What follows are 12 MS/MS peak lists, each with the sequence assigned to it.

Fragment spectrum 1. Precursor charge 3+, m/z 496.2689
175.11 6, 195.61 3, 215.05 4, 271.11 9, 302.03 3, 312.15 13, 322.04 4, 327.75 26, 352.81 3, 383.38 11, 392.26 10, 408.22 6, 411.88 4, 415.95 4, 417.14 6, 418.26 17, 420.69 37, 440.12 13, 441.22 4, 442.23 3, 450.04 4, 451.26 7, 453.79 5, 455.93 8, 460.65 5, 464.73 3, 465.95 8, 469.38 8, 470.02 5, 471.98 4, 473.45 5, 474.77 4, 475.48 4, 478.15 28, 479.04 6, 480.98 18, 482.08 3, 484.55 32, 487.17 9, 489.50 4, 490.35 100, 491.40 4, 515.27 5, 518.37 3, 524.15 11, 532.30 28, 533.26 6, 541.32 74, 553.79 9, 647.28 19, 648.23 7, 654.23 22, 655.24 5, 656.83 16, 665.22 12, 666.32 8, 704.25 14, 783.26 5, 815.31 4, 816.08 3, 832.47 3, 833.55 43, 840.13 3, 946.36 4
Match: (tmtpro)-LNN(deam)GEITQHR (almost certain, 98%)
Molecular formula: C56[13C]7H104N18[15N]2O21; Monoisotopic mass: 1485.7860 Da; Neutral mass: 1485.785 Da
Peak identities: y1 = 175.11 | y2 = 312.15 | y3 = 440.12 | y4 = 541.32 | y4++ = 271.11 | y5 = 654.23 | y5++ = 327.75 | y6 = 783.26 | y6++ = 392.26 | y7++ = 420.69 | y8++ = 478.15 | b1 = 418.26 | b2 = 532.30 | b3 = 647.28 | b4 = 704.25 | b5 = 833.55 | b5++ = 417.14 | b6 = 946.36 | b9++ = 656.83 | y6-H2O++ = 383.38 | b7++ or y4-NH3 = 524.15 | precursor-H2O+++ = 490.35 | y3 isotope = 441.22 | b2 isotope = 533.26 | b3 isotope = 648.23 | y5 isotope = 655.24

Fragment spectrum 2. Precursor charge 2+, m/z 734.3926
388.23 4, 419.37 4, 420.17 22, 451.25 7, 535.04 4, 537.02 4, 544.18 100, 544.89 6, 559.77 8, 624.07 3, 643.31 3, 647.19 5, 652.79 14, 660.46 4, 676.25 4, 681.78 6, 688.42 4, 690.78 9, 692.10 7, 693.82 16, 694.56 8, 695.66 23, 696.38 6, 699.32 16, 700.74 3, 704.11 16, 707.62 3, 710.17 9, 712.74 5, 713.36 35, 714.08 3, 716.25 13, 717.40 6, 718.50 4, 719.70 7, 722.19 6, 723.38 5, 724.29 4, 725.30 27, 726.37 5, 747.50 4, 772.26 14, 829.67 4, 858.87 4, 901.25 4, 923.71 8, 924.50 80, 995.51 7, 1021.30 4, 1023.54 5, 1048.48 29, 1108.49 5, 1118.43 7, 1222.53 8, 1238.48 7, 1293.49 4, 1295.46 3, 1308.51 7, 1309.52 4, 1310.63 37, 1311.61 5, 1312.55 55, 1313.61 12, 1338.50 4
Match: (tmtpro)-DFELN(deam)ALNAR (almost certain, 99%)
Molecular formula: C58[13C]7H103N15[15N]2O21; Monoisotopic mass: 1466.7690 Da; Neutral mass: 1466.771 Da
Peak identities: y5 = 544.18 | y7 = 772.26 | y8++ = 451.25 | y9 = 1048.48 | b1 = 420.17 | b3 = 696.38 | b5 = 924.50 | b6 = 995.51 | b7 = 1108.49 | b8 = 1222.53 | b9 = 1293.49 | precursor-H2O++ = 725.30

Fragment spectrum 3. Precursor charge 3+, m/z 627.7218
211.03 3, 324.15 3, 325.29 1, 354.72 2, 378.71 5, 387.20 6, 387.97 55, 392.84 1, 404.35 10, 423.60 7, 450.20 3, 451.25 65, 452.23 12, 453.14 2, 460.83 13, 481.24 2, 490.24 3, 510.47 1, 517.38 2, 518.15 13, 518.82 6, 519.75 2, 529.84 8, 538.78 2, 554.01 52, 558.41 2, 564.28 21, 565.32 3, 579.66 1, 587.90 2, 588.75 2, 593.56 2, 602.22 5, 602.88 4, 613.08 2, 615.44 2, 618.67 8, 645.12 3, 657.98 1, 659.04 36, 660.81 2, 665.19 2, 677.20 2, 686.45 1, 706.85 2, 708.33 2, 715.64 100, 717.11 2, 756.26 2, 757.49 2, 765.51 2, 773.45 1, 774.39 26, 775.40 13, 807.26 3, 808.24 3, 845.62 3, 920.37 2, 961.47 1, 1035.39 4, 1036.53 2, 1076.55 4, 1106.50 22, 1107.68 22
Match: (tmtpro)-QFQVLDAPLLK(tmtpro) picked at isotope +1 (almost certain, 99%)
Molecular formula: C76[13C]14H148N16[15N]4O22; Monoisotopic mass: 1879.1428 Da; Neutral mass: 1880.144 Da (M+1 peak)
Peak identities: y1 = 451.25 | y2 = 564.28 | y4 = 774.39 | y4++ = 387.97 | b3 = 708.33 | b4 = 807.26 | b4++ = 404.35 | b5 = 920.37 | b5++ = 460.83 | b6 = 1035.39 | b6++ = 518.15 | b7 = 1106.50 | b7++ = 554.01 | b8++ = 602.22 | b9++ = 659.04 | b10++ = 715.64 | y1 isotope = 452.23 | y2 isotope = 565.32 | y4 isotope = 775.40 | b6 isotope = 1036.53

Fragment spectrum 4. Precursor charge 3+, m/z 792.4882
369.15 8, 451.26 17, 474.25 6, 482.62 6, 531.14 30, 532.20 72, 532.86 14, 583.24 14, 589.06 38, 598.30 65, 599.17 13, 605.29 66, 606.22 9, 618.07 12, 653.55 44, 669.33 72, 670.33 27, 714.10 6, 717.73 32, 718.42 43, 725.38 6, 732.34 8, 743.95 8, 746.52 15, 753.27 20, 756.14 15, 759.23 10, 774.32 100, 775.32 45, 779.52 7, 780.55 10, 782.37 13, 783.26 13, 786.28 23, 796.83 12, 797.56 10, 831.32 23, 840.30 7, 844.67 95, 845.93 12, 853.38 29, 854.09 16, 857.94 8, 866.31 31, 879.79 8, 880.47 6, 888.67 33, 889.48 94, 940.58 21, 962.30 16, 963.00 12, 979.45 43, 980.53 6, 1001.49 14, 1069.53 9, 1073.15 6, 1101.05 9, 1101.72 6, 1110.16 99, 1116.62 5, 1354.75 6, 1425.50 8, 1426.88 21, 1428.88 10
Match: (tmtpro)-K(tmtpro)QVVLEEGTIAFK(tmtpro) picked at isotope +1 (almost certain, 99%)
Molecular formula: C91[13C]21H187N19[15N]6O29; Monoisotopic mass: 2373.4453 Da; Neutral mass: 2374.443 Da (M+1 peak)
Peak identities: y1 = 451.26 | y2 = 598.30 | y3 = 669.33 | y4 = 782.37 | y6 = 940.58 | y7 = 1069.53 | b1++ = 369.15 | b3++ = 482.62 | b4++ = 532.20 | b5++ = 589.06 | b6++ = 653.55 | b7++ = 718.42 | b9++ = 796.83 | b10++ = 853.38 | b11++ = 889.48 | b12++ = 963.00 | b10-H2O++ = 844.67 | b8++ or y11-H2O++ = 746.52 | precursor-H2O+++ = 786.28 | y2 isotope = 599.17 | y3 isotope = 670.33

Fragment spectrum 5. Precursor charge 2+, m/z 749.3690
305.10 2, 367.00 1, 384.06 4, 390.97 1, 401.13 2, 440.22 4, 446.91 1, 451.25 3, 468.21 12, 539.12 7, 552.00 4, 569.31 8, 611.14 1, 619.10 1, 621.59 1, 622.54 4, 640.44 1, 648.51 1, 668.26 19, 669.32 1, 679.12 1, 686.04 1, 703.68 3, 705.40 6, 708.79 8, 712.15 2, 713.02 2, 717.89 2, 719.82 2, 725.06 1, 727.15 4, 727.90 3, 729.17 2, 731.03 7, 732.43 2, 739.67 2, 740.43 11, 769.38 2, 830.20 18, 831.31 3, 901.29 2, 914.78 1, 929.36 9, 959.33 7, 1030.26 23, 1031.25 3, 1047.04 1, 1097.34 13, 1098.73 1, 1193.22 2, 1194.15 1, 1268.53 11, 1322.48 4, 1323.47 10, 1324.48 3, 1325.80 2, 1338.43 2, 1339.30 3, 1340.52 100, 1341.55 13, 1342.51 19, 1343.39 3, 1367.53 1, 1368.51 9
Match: (tmtpro)-YAETC(cam)PAPER (almost certain, 99%)
Molecular formula: C58[13C]7H101N15[15N]2O21S; Monoisotopic mass: 1496.7254 Da; Neutral mass: 1496.723 Da
Peak identities: y5 = 569.31 | y6 = 729.17 | y7 = 830.20 | y8 = 959.33 | y9 = 1030.26 | b1 = 468.21 | b2 = 539.12 | b3 = 668.26 | b5 = 929.36 | b7 = 1097.34 | b9 = 1323.47 | y3-NH3 = 384.06 | y6-NH3 = 712.15 | a1 = 440.22 | precursor-H2O++ = 740.43 | b3 isotope = 669.32 | y7 isotope = 831.31 | y9 isotope = 1031.25 | b9 isotope = 1324.48

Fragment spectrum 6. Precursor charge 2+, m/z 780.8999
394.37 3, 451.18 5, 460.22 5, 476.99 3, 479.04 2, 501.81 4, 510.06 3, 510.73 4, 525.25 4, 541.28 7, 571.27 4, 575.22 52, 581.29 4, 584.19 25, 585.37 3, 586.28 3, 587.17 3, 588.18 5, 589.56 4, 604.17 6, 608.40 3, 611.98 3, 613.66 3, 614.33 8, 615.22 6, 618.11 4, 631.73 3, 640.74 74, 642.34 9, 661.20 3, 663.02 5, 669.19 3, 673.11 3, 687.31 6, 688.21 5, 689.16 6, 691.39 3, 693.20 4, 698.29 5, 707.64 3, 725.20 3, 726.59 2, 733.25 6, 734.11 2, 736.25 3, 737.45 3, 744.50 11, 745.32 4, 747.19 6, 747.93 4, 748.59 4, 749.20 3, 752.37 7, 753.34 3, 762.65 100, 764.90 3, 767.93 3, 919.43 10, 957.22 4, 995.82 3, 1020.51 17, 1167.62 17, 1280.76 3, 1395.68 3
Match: (tmtpro)-EGIEWTFIDF (highly likely, 90%)
Molecular formula: C69[13C]7H106N12[15N]2O21; Monoisotopic mass: 1559.7833 Da; Neutral mass: 1559.785 Da
Peak identities: y4 = 541.28 | y5 = 642.34 | b5 = 919.43 | b6 = 1020.51 | b7 = 1167.62 | b8 = 1280.76 | b9 = 1395.68

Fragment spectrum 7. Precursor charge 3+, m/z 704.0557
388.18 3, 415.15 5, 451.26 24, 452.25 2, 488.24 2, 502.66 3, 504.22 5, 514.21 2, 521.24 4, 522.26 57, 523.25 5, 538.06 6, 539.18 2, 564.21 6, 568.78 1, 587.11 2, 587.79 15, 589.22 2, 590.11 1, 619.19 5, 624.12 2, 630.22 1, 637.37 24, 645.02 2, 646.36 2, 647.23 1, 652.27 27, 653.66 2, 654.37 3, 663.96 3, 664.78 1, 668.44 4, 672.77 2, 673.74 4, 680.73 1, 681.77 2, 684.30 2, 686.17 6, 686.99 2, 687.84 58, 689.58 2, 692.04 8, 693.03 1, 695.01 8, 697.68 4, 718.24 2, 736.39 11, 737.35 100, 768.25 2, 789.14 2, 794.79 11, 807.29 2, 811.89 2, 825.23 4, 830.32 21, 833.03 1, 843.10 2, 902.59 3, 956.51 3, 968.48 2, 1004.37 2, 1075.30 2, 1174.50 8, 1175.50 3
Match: (tmtpro)-LQEAEEAVEAVN(deam)AK(tmtpro) (almost certain, 99%)
Molecular formula: C79[13C]14H154N18[15N]4O32; Monoisotopic mass: 2109.1451 Da; Neutral mass: 2109.145 Da
Peak identities: y1 = 451.26 | y2 = 522.26 | y3 = 637.37 | y4 = 736.39 | y5 = 807.29 | b8 = 1174.50 | b8++ = 587.79 | b9++ = 652.27 | b10++ = 687.84 | b11++ = 737.35 | b12++ = 794.79 | b13++ = 830.32 | y1 isotope = 452.25 | y2 isotope = 523.25 | b8 isotope = 1175.50

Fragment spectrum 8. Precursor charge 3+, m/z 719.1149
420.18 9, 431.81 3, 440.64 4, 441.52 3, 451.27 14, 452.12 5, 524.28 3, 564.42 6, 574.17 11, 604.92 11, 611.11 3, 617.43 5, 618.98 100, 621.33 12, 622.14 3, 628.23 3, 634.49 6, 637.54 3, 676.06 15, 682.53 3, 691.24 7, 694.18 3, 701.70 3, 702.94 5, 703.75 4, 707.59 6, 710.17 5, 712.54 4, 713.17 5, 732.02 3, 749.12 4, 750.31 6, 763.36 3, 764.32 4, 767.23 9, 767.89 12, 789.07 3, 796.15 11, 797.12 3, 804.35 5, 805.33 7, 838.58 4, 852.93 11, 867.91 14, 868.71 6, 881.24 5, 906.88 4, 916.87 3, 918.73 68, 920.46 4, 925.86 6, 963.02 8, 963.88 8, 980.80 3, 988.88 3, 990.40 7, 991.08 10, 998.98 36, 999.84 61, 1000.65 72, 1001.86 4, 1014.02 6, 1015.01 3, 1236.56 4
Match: (tmtpro)-DGTLLK(tmtpro)PAEGIK(tmtpro) picked at isotope +1 (almost certain, 99%)
Molecular formula: C79[13C]21H171N17[15N]6O27; Monoisotopic mass: 2153.3241 Da; Neutral mass: 2154.323 Da (M+1 peak)
Peak identities: y1 = 451.27 | y2 = 564.42 | y3 = 621.33 | y4 = 750.31 | y6 = 918.73 | y7++ = 676.06 | y9++ = 789.07 | y11++ = 867.91 | b1 = 420.18 | b4 = 691.24 | b6++ = 618.98 | b8++ = 702.94 | b9++ = 767.89 | b10++ = 796.15 | b11++ = 852.93 | y1 isotope = 452.12 | y3 isotope = 622.14

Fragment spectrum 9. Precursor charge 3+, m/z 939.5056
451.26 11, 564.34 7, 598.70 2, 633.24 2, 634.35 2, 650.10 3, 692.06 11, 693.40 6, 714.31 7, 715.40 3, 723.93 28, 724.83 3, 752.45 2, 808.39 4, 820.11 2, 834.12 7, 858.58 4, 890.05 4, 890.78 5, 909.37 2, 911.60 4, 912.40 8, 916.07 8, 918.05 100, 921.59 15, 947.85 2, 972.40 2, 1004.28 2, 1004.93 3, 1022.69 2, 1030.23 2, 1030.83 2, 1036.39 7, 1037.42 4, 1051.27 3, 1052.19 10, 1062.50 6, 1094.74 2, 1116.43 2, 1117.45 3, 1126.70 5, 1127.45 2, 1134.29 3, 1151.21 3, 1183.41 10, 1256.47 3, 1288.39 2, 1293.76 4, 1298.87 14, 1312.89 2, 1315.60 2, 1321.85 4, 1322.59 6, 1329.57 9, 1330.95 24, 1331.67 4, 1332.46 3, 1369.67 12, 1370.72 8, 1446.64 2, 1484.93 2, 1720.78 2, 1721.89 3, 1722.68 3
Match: (tmtpro)-M(ox)FDK(tmtpro)NADGYIDLDELK(tmtpro) picked at isotope +1 (almost certain, 99%)
Molecular formula: C107[13C]21H202N22[15N]6O39S; Monoisotopic mass: 2814.4931 Da; Neutral mass: 2815.495 Da (M+1 peak)
Peak identities: y1 = 451.26 | y2 = 564.34 | y3 = 693.40 | y4 = 808.39 | y5 = 921.59 | y6 = 1036.39 | y9 = 1369.67 | b3 = 714.31 | b6 = 1331.67 | b7 = 1446.64 | b7++ = 723.93 | b8++ = 752.45 | b9++ = 834.12 | b11++ = 947.85 | b14++ = 1126.70 | b15++ = 1183.41 | b14-H2O++ = 1117.45 | b3 isotope = 715.40 | y6 isotope = 1037.42 | y9 isotope = 1370.72

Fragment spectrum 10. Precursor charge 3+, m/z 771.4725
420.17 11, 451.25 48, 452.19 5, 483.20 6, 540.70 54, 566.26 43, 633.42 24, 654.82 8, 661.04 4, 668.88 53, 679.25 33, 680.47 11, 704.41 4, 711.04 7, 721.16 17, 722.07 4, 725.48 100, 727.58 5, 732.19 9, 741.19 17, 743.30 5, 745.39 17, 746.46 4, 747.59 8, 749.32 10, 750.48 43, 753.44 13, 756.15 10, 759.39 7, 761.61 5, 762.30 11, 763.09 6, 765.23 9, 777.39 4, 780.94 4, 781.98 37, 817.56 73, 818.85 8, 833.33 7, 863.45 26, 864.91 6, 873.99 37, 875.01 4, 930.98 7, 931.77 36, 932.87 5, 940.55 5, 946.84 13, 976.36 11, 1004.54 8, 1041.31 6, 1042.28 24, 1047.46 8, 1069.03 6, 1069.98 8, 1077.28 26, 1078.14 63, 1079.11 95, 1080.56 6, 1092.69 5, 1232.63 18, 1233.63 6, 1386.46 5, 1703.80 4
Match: (tmtpro)-DIK(tmtpro)N(deam)GQALLALDK(tmtpro) (almost certain, 98%)
Molecular formula: C85[13C]21H181N19[15N]6O30; Monoisotopic mass: 2311.3933 Da; Neutral mass: 2311.396 Da
Peak identities: y1 = 451.25 | y2 = 566.26 | y3 = 679.25 | y4 = 750.48 | y5 = 863.45 | y7 = 1047.46 | y9 = 1232.63 | y12++ = 946.84 | b1 = 420.17 | b3++ = 483.20 | b4 = 1080.56 | b4++ = 540.70 | b6++ = 633.42 | b7++ = 668.88 | b8++ = 725.48 | b9++ = 781.98 | b10++ = 817.56 | b11++ = 873.99 | b12++ = 931.77 | b11-H2O++ = 864.91 | y1 isotope = 452.19 | y9 isotope = 1233.63

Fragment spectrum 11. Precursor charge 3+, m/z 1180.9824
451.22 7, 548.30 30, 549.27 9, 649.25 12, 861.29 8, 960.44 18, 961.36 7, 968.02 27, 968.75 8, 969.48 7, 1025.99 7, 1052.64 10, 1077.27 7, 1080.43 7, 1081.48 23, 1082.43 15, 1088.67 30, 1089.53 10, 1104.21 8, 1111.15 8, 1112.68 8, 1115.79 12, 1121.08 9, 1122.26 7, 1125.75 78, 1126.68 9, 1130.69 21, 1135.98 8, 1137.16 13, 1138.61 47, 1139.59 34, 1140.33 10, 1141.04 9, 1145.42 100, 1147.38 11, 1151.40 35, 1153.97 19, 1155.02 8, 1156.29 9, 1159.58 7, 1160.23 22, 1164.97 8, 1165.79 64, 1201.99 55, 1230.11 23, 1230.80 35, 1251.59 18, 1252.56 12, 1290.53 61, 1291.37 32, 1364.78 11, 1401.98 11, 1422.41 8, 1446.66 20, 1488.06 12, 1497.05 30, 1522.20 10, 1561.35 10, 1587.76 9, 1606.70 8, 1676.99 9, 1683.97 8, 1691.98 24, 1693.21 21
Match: (tmtpro)-DFMYVSQDPK(tmtpro)DQLLLGPTYATPK(tmtpro) picked at isotope +1 (highly likely, 90%) or (tmtpro)-DFMYVSQDPK(tmtpro)DQ(deam)LLLGPTYATPK(tmtpro) (less likely, 5%)
Either deamidation, or the instrument picked a heavier isotope.
Molecular formula: C144[13C]21H258N30[15N]6O46S; Monoisotopic mass: 3538.9203 Da; Neutral mass: 3539.925 Da (M+1 peak)
Peak identities for the leading candidate: y1 = 451.22 | y2 = 548.30 | y3 = 649.25 | y7 = 1081.48 | y8 = 1138.61 | y9 = 1251.59 | y10 = 1364.78 | y14++ = 1077.27 | y15++ = 1125.75 | y22++ = 1561.35 | b5 = 960.44 | b8 = 1290.53 | b11++ = 968.02 | b13++ = 1088.67 | b14++ = 1145.42 | b15++ = 1201.99 | b16++ = 1230.11 | b20++ = 1446.66 | b21++ = 1497.05 | b14-H2O++ = 1135.98 | b4 or y13++ = 861.29 | b5 isotope = 961.36 | y7 isotope = 1082.43 | y8 isotope = 1139.59 | y9 isotope = 1252.56 | b8 isotope = 1291.37

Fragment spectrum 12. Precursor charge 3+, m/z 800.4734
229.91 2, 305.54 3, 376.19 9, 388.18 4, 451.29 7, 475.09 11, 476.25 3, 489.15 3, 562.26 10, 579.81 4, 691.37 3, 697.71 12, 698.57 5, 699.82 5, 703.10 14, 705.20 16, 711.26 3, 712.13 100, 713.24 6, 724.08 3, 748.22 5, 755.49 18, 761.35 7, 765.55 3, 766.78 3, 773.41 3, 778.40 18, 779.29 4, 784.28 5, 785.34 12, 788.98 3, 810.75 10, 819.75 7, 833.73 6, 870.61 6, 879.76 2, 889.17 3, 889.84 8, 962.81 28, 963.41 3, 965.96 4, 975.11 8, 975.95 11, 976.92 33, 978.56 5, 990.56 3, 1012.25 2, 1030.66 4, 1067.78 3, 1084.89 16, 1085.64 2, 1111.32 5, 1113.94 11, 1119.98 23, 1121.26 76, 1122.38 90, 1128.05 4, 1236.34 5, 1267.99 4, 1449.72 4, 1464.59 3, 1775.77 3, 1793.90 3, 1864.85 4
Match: (tmtpro)-AVSPTETK(tmtpro)PTPTEK(tmtpro) picked at isotope +1 (almost certain, 99%)
Molecular formula: C88[13C]21H183N19[15N]6O33; Monoisotopic mass: 2397.3937 Da; Neutral mass: 2398.398 Da (M+1 peak)
Peak identities: y1 = 451.29 | y4 = 778.40 | y7++ = 705.20 | y8++ = 755.49 | y10++ = 870.61 | y12++ = 962.81 | y13++ = 1012.25 | b1 = 376.19 | b3 = 562.26 | b7 = 990.56 | b8++ = 712.13 | y4-NH3 = 761.35 | b8-H2O++ = 703.10 | b10++ or y9-H2O++ = 810.75 | y4 isotope = 779.29

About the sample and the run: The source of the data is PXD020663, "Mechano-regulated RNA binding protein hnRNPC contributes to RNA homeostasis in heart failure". Source species: Homo sapiens. Proteins were proteolysed with trypsin. Acquisition: CID on Orbitrap Fusion Lumos. Low-resolution MS/MS; allow 0.5 m/z on fragment masses.